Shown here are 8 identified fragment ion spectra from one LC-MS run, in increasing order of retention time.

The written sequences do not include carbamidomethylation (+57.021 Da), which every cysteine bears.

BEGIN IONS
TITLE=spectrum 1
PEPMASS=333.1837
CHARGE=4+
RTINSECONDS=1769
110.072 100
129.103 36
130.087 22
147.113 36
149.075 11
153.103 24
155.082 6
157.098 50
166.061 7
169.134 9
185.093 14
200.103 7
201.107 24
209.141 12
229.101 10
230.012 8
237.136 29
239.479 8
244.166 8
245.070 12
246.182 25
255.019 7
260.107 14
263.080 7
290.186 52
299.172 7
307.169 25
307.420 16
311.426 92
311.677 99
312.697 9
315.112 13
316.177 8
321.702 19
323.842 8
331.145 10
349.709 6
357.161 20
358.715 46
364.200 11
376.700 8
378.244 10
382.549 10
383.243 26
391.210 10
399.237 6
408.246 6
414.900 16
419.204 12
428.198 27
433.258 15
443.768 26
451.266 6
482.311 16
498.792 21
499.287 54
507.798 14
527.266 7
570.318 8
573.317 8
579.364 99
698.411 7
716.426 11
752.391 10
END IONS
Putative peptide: SPMQAVHPVHVK - 0.99
Modified residues: none | Elemental formula: C59H96N18O15S | Error: +2.5 ppm
What each peak is: 147.113 [y1+], 246.182 [y2+], 383.243 [y3+], 482.311 [y4+], 579.364 [y5+], 290.186 [y5++], 716.426 [y6+], 358.715 [y6++], 239.479 [y6+++], 408.246 [y7++], 443.768 [y8++], 507.798 [y9++], 573.317 [y10++], 382.549 [y10+++], 414.900 [y11+++], 311.426 [y11++++], 185.093 [b2+], 129.103 [y1-H2O+], 130.087 [y1-NH3+], 499.287 [y9-NH3++], 157.098 [a2+], 200.103 [QA internal], 201.107 [PM-CO internal], 209.141 [VH-CO internal], 229.101 [PM internal], 237.136 [VH internal], 260.107 [MQ internal], 299.172 [QAV internal], 331.145 [MQA internal], 357.161 [PMQ internal], 428.198 [PMQA internal], 433.258 [VHPV internal], 527.266 [PMQAV internal], 110.072 [imm H], 311.677 [y11++++ M+1]

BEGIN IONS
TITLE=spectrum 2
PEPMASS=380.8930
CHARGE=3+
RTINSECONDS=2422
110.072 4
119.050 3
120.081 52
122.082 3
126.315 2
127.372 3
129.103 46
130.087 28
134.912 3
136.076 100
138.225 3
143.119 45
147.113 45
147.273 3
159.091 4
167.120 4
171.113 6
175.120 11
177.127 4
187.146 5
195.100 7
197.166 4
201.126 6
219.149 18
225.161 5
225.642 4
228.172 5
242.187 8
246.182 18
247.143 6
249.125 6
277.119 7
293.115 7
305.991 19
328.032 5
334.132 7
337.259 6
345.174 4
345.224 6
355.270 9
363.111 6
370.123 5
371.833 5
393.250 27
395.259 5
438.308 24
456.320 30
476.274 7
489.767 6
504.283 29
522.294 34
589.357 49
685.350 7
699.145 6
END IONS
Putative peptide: KLLTYEFVK - 0.99
Modified residues: none | Elemental formula: C56H89N11O14 | Error: -1.6 ppm
What each peak is: 147.113 [y1+], 246.182 [y2+], 393.250 [y3+], 522.294 [y4+], 242.187 [b2+], 355.270 [b3+], 456.320 [b4+], 129.103 [y1-H2O+], 130.087 [y1-NH3+], 228.172 [y2-H2O+], 504.283 [y4-H2O+], 225.161 [b2-NH3+], 337.259 [b3-H2O+], 438.308 [b4-H2O+], 219.149 [FV-CO internal], 247.143 [FV internal], 249.125 [EF-CO internal], 277.119 [EF internal], 293.115 [YE internal], 120.081 [imm F], 136.076 [imm Y]

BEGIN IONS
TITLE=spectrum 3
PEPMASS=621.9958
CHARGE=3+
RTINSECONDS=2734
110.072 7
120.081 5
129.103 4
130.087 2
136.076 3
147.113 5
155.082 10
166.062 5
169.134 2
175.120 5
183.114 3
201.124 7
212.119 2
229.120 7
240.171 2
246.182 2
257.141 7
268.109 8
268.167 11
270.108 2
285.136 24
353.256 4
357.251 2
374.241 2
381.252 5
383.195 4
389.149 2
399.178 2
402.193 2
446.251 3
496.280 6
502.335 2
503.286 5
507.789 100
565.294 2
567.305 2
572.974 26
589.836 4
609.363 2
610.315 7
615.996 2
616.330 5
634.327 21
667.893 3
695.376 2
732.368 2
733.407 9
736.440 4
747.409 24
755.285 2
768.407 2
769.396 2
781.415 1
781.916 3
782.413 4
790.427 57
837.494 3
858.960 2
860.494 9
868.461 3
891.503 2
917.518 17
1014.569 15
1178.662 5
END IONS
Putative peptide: FHNMRPPFTYATLIR - 0.99
Modified residues: none | Elemental formula: C87H130N24O20S | Error: +2.2 ppm
What each peak is: 175.120 [y1+], 502.335 [y4+], 736.440 [y6+], 837.494 [y7+], 1178.662 [y10+], 589.836 [y10++], 667.893 [y11++], 733.407 [y12++], 790.427 [y13++], 858.960 [y14++], 572.974 [y14+++], 285.136 [b2+], 399.178 [b3+], 781.415 [y13-H2O++], 781.916 [y13-NH3++], 257.141 [a2+], 615.996 [prec-H2O+++], 402.193 [NMR internal], 110.072 [imm H], 120.081 [imm F], 136.076 [imm Y], 616.330 [prec-H2O+++ M+1], 782.413 [y13-NH3++ M+1]

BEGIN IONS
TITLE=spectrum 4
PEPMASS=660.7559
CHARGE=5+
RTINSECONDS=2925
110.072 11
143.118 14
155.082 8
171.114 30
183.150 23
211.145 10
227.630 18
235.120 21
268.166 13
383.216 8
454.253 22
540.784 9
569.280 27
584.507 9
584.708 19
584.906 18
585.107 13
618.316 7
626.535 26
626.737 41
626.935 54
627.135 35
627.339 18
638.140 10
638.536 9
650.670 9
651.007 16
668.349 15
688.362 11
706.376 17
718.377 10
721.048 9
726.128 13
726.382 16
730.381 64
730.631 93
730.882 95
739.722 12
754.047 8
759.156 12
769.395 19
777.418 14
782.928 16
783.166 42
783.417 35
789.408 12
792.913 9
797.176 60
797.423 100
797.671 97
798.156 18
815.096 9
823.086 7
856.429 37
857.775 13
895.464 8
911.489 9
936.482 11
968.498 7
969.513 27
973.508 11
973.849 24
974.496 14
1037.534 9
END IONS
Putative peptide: LGPLPHLQALLQDRPHFMHQLSTVDAHAR at M+1 - 0.90
Modified residues: none | Elemental formula: C147H232N46O39S
What each peak is: 383.216 [y3+], 454.253 [y4+], 227.630 [y4++], 569.280 [y5+], 668.349 [y6+], 769.395 [y7+], 856.429 [y8+], 969.513 [y9+], 857.775 [y22+++], 895.464 [y23+++], 973.508 [y25+++], 626.535 [y27^5], 171.114 [b2+], 268.166 [b3+], 777.418 [b20+++], 143.118 [a2+], 110.072 [imm H], 626.737 [y27^5 M+1], 626.935 [y27^5 M+2], 627.135 [y27^5 M+3], 973.849 [y25+++ M+1]

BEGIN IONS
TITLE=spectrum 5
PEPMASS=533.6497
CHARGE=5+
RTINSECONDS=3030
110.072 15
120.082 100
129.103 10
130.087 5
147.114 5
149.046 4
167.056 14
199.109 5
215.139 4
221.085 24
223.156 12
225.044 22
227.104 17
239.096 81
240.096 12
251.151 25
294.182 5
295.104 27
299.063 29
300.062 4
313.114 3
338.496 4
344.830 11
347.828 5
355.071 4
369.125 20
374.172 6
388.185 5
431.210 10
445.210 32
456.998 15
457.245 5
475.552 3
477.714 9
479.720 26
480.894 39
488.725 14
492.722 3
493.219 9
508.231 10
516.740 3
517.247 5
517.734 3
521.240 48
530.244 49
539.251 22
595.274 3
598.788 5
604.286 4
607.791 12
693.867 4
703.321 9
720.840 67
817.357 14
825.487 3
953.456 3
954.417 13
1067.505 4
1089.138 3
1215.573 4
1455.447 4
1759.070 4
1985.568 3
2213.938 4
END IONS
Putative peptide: HLWGSHGNSTFPEFLHNMDYFK - 0.99
Modified residues: none | Elemental formula: C124H166N32O33S | Error: +4.0 ppm
What each peak is: 147.114 [y1+], 294.182 [y2+], 457.245 [y3+], 703.321 [y5+], 817.357 [y6+], 954.417 [y7+], 477.714 [y7++], 1067.505 [y8+], 607.791 [y9++], 720.840 [y11++], 480.894 [y11+++], 251.151 [b2+], 388.185 [b7++], 445.210 [b8++], 488.725 [b9++], 539.251 [b10++], 129.103 [y1-H2O+], 130.087 [y1-NH3+], 598.788 [y9-H2O++], 479.720 [b9-H2O++], 223.156 [a2+], 530.244 [prec-NH3^5], 199.109 [PE-CO internal], 227.104 [PE internal], 374.172 [FPE internal], 521.240 [FPEF internal], 110.072 [imm H], 120.082 [imm F]

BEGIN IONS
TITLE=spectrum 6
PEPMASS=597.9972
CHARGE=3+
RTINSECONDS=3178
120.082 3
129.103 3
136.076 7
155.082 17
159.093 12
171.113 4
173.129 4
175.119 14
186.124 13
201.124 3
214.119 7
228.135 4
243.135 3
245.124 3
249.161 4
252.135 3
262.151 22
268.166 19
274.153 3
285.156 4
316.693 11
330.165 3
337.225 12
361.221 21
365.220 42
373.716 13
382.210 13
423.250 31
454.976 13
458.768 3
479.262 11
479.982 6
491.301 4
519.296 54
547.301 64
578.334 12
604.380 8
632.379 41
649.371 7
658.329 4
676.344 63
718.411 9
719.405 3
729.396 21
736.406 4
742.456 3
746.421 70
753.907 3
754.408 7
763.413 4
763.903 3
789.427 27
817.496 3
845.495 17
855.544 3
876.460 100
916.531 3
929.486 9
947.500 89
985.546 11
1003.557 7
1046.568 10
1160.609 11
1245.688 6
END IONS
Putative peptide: PGLPPGINVASLEWVSR - 0.99
Modified residues: none | Elemental formula: C82H130N22O23 | Error: +1.0 ppm
What each peak is: 175.119 [y1+], 262.151 [y2+], 361.221 [y3+], 547.301 [y4+], 274.153 [y4++], 676.344 [y5+], 789.427 [y6+], 876.460 [y7+], 947.500 [y8+], 1046.568 [y9+], 1160.609 [y10+], 155.082 [b2+], 268.166 [b3+], 365.220 [b4+], 519.296 [b6+], 632.379 [b7+], 746.421 [b8+], 845.495 [b9+], 916.531 [b10+], 1003.557 [b11+], 1245.688 [b13+], 245.124 [y2-NH3+], 658.329 [y5-H2O+], 330.165 [y5-NH3++], 929.486 [y8-H2O+], 753.907 [y14-H2O++], 754.408 [y14-NH3++], 729.396 [b8-NH3+], 985.546 [b11-H2O+], 337.225 [a4+], 491.301 [a6+], 604.380 [a7+], 817.496 [a9+], 171.113 [GL internal], 173.129 [SL-CO internal], 186.124 [NV-CO internal], 201.124 [SL internal], 214.119 [NV internal], 228.135 [IN internal], 243.135 [LE internal], 252.135 [PPG internal], 285.156 [GIN internal], 382.210 [PGIN internal], 479.262 [PPGIN internal], 578.334 [PPGINV internal], 159.093 [imm W]

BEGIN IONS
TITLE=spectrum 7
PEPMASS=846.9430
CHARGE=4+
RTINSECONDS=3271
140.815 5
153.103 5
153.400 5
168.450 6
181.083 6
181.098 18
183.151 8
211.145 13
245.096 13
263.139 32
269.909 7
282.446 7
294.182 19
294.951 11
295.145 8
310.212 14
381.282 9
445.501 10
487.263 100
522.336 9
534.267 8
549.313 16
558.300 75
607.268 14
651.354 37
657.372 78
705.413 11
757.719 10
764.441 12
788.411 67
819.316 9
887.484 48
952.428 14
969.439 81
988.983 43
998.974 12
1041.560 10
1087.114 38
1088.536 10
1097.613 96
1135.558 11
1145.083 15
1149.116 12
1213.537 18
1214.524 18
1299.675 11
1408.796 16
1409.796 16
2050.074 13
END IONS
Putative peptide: GGAHASSSSLNPM[Oxidation]PPSQLQLPTLPLVMVAPSGAR - 0.90
Modified residues: oxidation on M13 | Elemental formula: C146H242N42O46S2 | Error: +2.9 ppm
What each peak is: 487.263 [y5+], 558.300 [y6+], 657.372 [y7+], 788.411 [y8+], 887.484 [y9+], 1097.613 [y11+], 549.313 [y11++], 1408.796 [y14+], 969.439 [b11+], 1213.537 [b13+], 607.268 [b13++], 988.983 [b20++], 952.428 [b11-NH3+], 1135.558 [b23-H2O++], 183.151 [LP-CO internal], 211.145 [LP internal], 245.096 [PM[Oxidation] internal], 310.212 [PLV internal], 1409.796 [y14+ M+1]

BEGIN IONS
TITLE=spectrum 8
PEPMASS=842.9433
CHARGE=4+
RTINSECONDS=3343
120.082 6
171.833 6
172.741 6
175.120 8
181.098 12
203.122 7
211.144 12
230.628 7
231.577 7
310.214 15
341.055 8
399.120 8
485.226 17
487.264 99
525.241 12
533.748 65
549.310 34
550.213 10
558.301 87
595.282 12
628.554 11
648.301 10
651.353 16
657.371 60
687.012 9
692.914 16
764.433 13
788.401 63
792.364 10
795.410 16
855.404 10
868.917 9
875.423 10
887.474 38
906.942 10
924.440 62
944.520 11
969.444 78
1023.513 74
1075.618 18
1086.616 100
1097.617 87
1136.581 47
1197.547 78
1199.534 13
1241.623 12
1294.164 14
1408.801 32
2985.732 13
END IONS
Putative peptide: GGAHASSSSLNPMPPSQLQLPTLPLVMVAPSGAR - 0.90
Modified residues: none | Elemental formula: C146H242N42O45S2 | Error: +1.8 ppm
What each peak is: 175.120 [y1+], 487.264 [y5+], 558.301 [y6+], 657.371 [y7+], 788.401 [y8+], 887.474 [y9+], 1097.617 [y11+], 549.310 [y11++], 1408.801 [y14+], 1086.616 [y21++], 855.404 [b10+], 969.444 [b11+], 485.226 [b11++], 533.748 [b12++], 1197.547 [b13+], 924.440 [b19++], 1136.581 [b23++], 1241.623 [b25++], 525.241 [b12-NH3++], 211.144 [LP internal], 310.214 [PLV internal], 651.353 [PPSQLQ internal]

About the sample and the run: Source species: Homo sapiens. The enzyme used for digestion was trypsin. Precursor fragmentation: HCD.